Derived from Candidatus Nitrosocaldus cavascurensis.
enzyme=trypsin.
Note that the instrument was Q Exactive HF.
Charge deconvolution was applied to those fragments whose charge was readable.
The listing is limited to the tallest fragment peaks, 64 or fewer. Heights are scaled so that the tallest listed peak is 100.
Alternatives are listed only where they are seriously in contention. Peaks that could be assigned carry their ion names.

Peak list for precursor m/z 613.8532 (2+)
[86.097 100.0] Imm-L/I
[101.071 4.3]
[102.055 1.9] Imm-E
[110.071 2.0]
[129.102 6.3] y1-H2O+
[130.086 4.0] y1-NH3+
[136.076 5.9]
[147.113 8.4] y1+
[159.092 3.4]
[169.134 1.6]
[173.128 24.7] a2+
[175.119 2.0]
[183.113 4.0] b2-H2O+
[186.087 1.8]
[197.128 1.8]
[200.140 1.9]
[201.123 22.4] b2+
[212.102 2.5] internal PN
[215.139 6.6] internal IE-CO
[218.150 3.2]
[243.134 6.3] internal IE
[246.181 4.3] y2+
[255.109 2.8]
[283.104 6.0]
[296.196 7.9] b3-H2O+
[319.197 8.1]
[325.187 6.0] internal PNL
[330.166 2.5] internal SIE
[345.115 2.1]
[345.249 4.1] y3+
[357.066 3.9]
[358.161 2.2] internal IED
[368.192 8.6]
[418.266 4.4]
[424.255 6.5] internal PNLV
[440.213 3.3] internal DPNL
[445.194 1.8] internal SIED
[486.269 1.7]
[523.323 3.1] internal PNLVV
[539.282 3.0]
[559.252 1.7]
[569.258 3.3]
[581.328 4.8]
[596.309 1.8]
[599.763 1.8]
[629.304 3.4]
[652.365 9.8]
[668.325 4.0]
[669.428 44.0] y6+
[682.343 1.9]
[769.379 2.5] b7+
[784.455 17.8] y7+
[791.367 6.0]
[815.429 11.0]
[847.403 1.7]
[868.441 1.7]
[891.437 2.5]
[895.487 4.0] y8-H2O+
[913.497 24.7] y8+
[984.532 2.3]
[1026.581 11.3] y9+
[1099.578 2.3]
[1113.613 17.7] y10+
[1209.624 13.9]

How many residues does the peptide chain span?
11 residues in total.

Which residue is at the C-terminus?
Lysine (K).

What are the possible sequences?
ISIEDPNLVVK 99%

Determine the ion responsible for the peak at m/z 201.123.
m/z 201.123 is labelled b2+, which refers to the first 2 residues (IS), charge 1+.

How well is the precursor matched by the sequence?
m/z calculated: 613.8532. Resulting error: 0.0 ppm.

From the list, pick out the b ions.
b2 and b7.